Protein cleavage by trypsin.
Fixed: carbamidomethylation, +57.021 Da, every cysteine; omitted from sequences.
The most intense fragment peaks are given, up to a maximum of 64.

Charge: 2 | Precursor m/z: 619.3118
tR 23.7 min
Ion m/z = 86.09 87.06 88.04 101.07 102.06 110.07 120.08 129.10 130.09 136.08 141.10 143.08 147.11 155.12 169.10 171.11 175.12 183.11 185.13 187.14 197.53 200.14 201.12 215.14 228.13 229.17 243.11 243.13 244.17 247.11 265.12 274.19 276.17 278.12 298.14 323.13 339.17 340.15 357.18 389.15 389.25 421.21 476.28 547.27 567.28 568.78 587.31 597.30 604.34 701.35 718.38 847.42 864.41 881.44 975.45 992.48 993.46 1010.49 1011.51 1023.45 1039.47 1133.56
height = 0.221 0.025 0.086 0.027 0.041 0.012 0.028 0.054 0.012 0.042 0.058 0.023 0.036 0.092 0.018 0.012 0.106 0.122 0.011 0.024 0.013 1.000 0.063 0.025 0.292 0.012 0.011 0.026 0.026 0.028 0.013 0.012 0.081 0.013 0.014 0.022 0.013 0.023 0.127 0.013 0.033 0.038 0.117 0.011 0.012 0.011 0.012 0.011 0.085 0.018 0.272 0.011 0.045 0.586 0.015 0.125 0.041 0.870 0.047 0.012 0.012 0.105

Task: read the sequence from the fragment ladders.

The precursor ion (m/z 619.3118, charge 2+) has a neutral mass of 1236.609 Da.

y ladder (C-terminus first), start = water + proton (19.018):
y1 175.12: +156.10 = R
y2 276.17: +101.05 = T
y3 389.25: +113.08 = L/I
y4 476.28: +87.03 = S
y5 604.34: +128.06 = Q
y6 718.38: +114.04 = N
y7 881.44: +163.06 = Y
y8 1010.49: +129.05 = E
MH+ minus the last y ion: 227.13 = a gap consistent with A + R, or L/I + N, or Q + V

The b-ion series, read from the N-terminus, with a start of 1.007 (one proton):
b2 228.13: +227.12 = a gap consistent with A + R, or L/I + N, or Q + V
b3 357.18: +129.05 = E

Putting the steps together: (227.12 Da)EYNQSLTR. This is not a full sequence. Read L as L or I.

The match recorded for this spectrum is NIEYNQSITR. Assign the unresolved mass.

227.12 = NI (calculated 227.127)
The peptide's calculated mass is 1236.610 Da.

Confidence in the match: 0.99
Matched peaks:
m/z 200.14: a2
m/z 1010.49: y8
m/z 881.44: y7
m/z 228.13: b2
m/z 718.38: y6
m/z 86.09: L/I immonium
m/z 357.18: b3
m/z 992.48: y8-H2O
m/z 183.11: int SI-H2O
m/z 476.28: y4
m/z 175.12: y1
m/z 604.34: y5
m/z 276.17: y2
m/z 201.12: int SI
m/z 136.08: Y immonium
m/z 993.46: y8-NH3
m/z 102.06: E immonium
m/z 389.25: y3
m/z 101.07: Q immonium
m/z 243.13: int IE
m/z 87.06: a1
m/z 215.14: int IT
m/z 187.14: int IT-CO
m/z 340.15: b3-NH3
m/z 278.12: int YN
m/z 339.17: b3-H2O
m/z 587.31: y5-NH3
m/z 243.11: int NQ